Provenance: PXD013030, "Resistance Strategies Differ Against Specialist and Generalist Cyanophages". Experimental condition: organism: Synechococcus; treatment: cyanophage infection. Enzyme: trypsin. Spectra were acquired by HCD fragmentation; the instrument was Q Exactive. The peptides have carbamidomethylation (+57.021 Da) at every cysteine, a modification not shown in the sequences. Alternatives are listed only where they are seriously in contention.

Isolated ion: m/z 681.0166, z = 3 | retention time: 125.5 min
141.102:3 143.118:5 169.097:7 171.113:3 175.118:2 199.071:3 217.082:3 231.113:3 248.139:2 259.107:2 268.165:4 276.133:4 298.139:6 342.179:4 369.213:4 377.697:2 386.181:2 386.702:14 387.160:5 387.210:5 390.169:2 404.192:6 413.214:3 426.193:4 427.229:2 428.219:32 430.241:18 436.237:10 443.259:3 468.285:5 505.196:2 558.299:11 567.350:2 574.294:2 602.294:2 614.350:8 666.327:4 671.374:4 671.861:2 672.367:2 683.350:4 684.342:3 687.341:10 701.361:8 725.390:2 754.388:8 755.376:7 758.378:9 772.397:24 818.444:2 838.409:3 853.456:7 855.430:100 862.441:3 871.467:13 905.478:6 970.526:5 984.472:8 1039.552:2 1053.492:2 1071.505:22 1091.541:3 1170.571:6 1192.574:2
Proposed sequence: QFQPTVAVVSEPAEQPASR
Match probability: 0.99
PTMs: none
Chemical formula: C89H141N25O30
Error: +0.2 ppm
Bond coverage: 14 of 18
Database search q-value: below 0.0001
Stretches of unproven order: Q1-F2, P4-T5, P16-S18
Ion assignments:
y8	855.430
y8++	428.219
b7	772.397
y10	1071.505
y4	430.241
b8	871.467
y5	558.299
y6	687.341
y7	758.378
b6	701.361
b7-H2O	754.388
y9	984.472
b8-H2O	853.456
int(PA)	169.097
b7-NH3	755.376
y11	1170.571
b3	404.192
int(EPA)	298.139
int(VA-CO)	143.118
b9	970.526
int(PTVAV)	468.285
int(PTVA)	369.213
b6-H2O	683.350
b2	276.133
int(PA-CO)	141.102
int(SE-H2O)	199.071
int(SE)	217.082
int(VA)	171.113
y8-NH3	838.409
y4-NH3	413.214
a5	574.294
b2-NH3	259.107
b5	602.294
int(PTVAVV)	567.350
b3-H2O	386.181
a2	248.139
y1	175.118
y10-H2O	1053.492
b10-H2O	1039.552